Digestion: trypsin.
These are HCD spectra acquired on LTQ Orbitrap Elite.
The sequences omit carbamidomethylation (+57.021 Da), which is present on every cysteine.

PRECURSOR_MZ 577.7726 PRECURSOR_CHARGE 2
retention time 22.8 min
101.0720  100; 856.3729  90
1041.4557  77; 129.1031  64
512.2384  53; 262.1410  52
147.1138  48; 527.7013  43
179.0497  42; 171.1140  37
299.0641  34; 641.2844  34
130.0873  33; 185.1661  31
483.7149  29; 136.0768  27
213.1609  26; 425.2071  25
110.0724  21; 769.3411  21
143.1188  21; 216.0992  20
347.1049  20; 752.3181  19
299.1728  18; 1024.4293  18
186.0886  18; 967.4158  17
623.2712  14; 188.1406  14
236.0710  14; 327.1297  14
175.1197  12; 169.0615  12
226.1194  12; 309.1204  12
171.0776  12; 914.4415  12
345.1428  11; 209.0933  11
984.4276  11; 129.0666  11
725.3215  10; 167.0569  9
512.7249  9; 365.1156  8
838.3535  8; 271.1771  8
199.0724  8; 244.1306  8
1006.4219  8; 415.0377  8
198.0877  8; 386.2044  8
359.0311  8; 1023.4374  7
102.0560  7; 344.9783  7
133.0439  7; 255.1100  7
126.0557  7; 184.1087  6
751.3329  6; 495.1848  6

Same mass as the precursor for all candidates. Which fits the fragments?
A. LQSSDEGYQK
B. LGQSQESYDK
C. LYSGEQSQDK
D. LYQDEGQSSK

Answer: B
Matched b and y ions: 2 for A, 12 for B, 3 for C and 2 for D.

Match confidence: secure
Marked peaks:
ion	m/z
imm Q	101.0720
imm E	102.0560
y(1)-H2O	129.1031
y(1)-NH3	130.0873
imm Y	136.0768
a(2)	143.1188
y(1)	147.1138
b(2)	171.1140
GQ internal	186.0886
QS-H2O internal	198.0877
QS internal	216.0992
y(2)-H2O	244.1306
y(2)	262.1410
a(3)	271.1771
b(3)	299.1728
SQE-H2O internal	327.1297
SQE internal	345.1428
b(4)	386.2044
y(3)	425.2071
y(8)-H2O(2+)	483.7149
y(4)	512.2384
y(5)-H2O	623.2712
y(5)	641.2844
y(6)-H2O	751.3329
y(6)-NH3	752.3181
y(6)	769.3411
y(7)	856.3729
y(8)	984.4276
y(9)-H2O	1023.4374
y(9)-NH3	1024.4293
y(9)	1041.4557